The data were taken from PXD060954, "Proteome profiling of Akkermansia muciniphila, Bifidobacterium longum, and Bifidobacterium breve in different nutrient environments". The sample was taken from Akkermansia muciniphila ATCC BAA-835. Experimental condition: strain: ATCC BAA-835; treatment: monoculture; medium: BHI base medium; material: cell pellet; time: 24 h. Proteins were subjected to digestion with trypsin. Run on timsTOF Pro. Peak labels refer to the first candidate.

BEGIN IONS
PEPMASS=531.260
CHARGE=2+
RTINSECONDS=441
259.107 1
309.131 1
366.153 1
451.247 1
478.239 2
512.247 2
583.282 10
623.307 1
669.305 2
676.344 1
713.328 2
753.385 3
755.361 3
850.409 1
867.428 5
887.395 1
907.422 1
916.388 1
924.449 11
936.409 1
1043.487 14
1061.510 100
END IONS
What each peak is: b3 309.131, b4 366.153, y4 512.247, y5 583.282, b7 713.328, y7 753.385, y8-NH3 850.409, y8 867.428, b9 887.395, y9-NH3 907.422, y9 924.449, prec 1061.510
Peptide candidates:
1. HGNGLAYSSR, probability 99%
Formula: C44H68N16O15; Monoisotopic mass: 1060.5050 Da; Explained intensity: 84%; Backbone bonds with an ion: 8 of 9; Source protein: Pantothenate synthetase (panC, B2UND0); Residues: 181-190; Taxon: Akkermansia muciniphila; Order not fixed by the main ion series: none